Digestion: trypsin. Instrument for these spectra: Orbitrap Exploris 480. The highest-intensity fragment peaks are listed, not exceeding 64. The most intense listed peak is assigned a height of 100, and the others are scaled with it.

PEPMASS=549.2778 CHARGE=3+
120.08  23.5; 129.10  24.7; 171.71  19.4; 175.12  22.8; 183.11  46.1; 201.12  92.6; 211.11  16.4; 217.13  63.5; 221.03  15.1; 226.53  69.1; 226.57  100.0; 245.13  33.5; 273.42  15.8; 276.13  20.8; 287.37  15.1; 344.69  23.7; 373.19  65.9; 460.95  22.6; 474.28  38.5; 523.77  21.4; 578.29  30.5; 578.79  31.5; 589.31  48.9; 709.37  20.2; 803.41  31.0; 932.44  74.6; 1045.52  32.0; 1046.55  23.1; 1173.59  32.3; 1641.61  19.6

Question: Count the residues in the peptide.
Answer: It contains 14 residues.

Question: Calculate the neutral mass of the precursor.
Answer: Take the m/z, subtract 1.00728, multiply what remains by 3, and you get 1644.812 Da.

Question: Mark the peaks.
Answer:
mz,ion
175.12,y1
474.28,y4
589.31,y5
344.69,y6 2+
803.41,y7
932.44,y8
1045.52,y9
1173.59,y10
709.37,y12 2+
578.29,y10-H2O 2+
578.79,y10-NH3 2+
211.11,b2-H2O
201.12,a2
217.13,int. PF-CO
245.13,int. PF
276.13,int. FQ
373.19,int. PFQ
120.08,Imm-F

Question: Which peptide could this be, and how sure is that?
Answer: EVPFQIEDVDGNKR
Confidence in the match: 99%

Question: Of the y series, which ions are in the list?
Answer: y1, y4, y5, y6, y7, y8, y9, y10 and y12.